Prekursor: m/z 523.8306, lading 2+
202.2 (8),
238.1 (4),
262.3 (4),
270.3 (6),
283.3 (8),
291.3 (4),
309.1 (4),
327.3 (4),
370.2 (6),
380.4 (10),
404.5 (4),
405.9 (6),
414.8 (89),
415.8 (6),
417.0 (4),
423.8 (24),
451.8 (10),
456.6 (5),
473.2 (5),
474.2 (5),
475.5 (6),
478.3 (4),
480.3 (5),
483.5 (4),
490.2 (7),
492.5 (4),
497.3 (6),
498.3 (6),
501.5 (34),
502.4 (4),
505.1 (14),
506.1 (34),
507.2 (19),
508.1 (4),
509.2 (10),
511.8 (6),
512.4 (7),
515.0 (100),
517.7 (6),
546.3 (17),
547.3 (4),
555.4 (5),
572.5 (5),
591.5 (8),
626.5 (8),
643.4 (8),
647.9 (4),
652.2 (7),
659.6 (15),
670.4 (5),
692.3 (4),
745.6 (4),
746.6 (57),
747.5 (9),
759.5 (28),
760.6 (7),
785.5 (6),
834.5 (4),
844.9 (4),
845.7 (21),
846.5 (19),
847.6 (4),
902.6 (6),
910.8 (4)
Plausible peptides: not identified
Observed mass: 1045.647 Da

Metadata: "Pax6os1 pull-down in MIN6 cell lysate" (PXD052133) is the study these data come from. Sampled organism(s): Mus musculus. Recorded for this sample: strain: MIN6; material: cell lysate; treatment: RNA pull-down; bait: Pax6os1 (heavy) mixed with Slc16a1 3' UTR control (light). The peptides result from digestion with trypsin. Fragmentation: CID; instrument: Orbitrap Fusion. Fragment masses are of low resolution, good to about 0.5 m/z.